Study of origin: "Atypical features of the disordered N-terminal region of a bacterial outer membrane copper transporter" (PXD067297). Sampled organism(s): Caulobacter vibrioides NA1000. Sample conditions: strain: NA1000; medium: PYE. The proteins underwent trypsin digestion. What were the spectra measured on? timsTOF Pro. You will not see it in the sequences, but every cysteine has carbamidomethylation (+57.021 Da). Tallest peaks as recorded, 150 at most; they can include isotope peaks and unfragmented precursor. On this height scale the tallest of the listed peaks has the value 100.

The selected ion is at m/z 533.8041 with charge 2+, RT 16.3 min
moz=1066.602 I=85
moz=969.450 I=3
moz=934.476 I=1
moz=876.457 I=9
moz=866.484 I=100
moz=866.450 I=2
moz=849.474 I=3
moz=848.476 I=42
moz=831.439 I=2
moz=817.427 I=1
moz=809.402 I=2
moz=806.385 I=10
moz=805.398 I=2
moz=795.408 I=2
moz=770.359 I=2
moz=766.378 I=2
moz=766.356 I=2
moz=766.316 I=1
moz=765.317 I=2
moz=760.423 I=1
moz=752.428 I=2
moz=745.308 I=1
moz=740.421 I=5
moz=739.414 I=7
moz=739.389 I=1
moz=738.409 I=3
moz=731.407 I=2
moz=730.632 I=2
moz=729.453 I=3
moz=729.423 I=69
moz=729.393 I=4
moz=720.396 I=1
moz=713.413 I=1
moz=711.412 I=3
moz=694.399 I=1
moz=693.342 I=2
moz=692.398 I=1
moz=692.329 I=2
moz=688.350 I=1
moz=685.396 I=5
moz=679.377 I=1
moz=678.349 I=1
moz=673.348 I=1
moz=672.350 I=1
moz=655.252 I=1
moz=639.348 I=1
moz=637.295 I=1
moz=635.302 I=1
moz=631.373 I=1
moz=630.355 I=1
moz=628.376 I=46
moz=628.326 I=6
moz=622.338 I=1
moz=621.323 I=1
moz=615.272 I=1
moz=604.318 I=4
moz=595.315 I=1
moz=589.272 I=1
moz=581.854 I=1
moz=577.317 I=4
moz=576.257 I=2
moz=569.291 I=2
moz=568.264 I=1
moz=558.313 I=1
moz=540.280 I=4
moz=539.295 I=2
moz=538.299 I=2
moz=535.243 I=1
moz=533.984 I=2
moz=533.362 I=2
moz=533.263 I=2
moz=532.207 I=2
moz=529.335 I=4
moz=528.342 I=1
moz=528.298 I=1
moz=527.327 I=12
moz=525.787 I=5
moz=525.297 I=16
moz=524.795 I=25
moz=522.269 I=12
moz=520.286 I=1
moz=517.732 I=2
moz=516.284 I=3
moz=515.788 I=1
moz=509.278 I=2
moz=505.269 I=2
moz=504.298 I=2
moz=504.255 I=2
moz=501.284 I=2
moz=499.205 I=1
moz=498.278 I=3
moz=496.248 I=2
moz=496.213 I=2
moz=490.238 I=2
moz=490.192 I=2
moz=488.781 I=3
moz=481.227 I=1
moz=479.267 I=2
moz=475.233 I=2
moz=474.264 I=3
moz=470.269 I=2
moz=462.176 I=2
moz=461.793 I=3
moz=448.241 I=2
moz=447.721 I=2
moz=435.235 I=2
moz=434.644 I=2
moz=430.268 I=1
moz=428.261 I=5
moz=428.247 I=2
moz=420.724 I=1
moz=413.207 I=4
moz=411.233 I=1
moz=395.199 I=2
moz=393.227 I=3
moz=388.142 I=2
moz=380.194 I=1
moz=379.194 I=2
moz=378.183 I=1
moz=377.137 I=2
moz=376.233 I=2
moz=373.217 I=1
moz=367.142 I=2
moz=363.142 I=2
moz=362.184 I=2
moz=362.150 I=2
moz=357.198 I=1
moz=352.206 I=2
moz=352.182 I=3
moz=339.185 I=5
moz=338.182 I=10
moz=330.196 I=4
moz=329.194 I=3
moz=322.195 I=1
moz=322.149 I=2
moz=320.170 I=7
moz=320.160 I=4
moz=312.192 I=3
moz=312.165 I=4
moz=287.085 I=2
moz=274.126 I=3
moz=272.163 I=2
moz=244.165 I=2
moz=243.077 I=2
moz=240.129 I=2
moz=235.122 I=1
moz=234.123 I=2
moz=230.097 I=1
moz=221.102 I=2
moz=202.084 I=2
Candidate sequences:
1. SLHTTVVGPR [firm, 99%]
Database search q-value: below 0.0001; From protein: GTP pyrophosphokinase rsh (spoT, A0A0H3C9W6); Species: Caulobacter vibrioides; Precursor neutral mass: 1065.594 Da; Residues whose order the peaks leave open: S1-L2, G8-R10
Labelled peaks: 329.194 = y3 | 428.261 = y4 | 527.327 = y5 | 628.376 = y6 | 729.423 = y7 | 866.484 = y8 | 338.182 = b3 | 540.280 = b5 | 639.348 = b6 | 320.170 = b6++ | 738.409 = b7 | 312.165 = y3-NH3 | 411.233 = y4-NH3 | 711.412 = y7-H2O | 848.476 = y8-H2O | 522.269 = b5-H2O | 621.323 = b6-H2O | 720.396 = b7-H2O | 524.795 = precursor-H2O++ | 1066.602 = precursor | 339.185 = b3 M+1 | 525.297 = precursor-H2O++ M+1 | 849.474 = y8-H2O M+1